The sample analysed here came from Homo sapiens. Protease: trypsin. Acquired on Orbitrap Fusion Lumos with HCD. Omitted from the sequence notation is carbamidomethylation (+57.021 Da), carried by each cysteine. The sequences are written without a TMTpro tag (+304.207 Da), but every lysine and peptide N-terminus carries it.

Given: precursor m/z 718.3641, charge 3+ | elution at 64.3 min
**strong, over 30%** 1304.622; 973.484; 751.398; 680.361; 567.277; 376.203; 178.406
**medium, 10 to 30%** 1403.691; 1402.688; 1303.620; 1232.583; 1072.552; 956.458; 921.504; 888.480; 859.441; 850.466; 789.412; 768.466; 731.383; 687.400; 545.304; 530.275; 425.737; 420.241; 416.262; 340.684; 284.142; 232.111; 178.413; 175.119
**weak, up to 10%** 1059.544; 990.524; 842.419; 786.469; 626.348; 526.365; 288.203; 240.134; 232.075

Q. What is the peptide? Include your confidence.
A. DM[Oxidation]LAVACVNQWEQLR (confident, 99%)

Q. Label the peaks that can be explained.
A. y1 = 175.119, y2 = 288.203, y3 = 416.262, y4 = 545.304, y5 = 731.383, y6 = 859.441, y7 = 973.484, y8 = 1072.552, y9 = 1232.583, y10 = 1303.620, y11 = 1402.688, b1 = 420.241, b2 = 567.277, b3 = 680.361, b4 = 751.398, b5 = 850.466, b6 = 921.504, y6-NH3 = 842.419, y7-NH3 = 956.458, b4-CH4SO = 687.400, b5-CH4SO = 786.469, internal AC = 232.075, y10 isotope = 1304.622, y11 isotope = 1403.691

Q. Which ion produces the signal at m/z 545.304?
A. For m/z 545.304, the assignment is y4: the last 4 residues (EQLR), charge 1+.